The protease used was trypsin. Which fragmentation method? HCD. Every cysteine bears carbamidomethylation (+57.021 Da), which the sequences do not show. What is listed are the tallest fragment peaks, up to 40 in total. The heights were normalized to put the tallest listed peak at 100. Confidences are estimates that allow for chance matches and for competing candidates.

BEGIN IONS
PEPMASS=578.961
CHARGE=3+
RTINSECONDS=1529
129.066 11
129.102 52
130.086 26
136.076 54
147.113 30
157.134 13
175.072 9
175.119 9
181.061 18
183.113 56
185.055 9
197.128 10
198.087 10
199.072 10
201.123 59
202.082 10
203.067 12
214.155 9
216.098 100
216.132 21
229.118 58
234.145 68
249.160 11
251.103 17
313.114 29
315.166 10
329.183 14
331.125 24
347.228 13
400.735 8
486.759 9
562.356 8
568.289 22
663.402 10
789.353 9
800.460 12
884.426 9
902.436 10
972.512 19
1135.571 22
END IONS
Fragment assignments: no assignments
Sequence: no reliable match